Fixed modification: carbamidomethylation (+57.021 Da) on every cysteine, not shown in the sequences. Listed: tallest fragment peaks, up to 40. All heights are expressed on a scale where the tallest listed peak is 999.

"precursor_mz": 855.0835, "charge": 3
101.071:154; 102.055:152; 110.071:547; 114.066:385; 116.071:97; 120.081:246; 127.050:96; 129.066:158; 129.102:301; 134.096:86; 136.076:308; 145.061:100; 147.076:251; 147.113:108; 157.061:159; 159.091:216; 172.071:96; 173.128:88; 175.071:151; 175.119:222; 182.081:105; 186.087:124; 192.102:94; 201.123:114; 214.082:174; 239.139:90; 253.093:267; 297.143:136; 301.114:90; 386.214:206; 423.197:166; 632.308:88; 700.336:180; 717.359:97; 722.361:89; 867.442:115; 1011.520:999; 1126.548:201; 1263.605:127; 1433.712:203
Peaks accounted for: 101.07: imm Q, 102.06: imm E, 110.07: imm H, 127.05: internal SG-H2O, 145.06: internal SG, 147.08: a2, 157.06: b2-H2O, 159.09: imm W, 172.07: internal GN, 175.07: b2, 175.12: y1, 186.09: internal GQ, 214.08: b3-H2O, 253.09: internal HD, 386.21: y3, 423.20: internal GLHD, 632.31: y11^2+, 700.34: y6, 717.36: y13^2+, 1011.52: y9, 1126.55: y10, 1263.61: y11, 1433.71: y13
Best hit: SSGNSGQNVWIGLHDPTLGQEPNR - highly likely, 90%
PTMs: none
Chemical formula: C108H167N35O38
Mass error: +2.9 ppm
Protein: Regenerating islet-derived protein 3-gamma (Reg3g, P42854)
Protein positions: 94-117
Protein's organism: Rattus norvegicus
Observed mass: 2562.229 Da

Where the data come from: Sample source (organism): Rattus norvegicus. Sample details: method: nanoLC-MS/MS, data-dependent acquisition, label-free. Digestion enzyme: trypsin.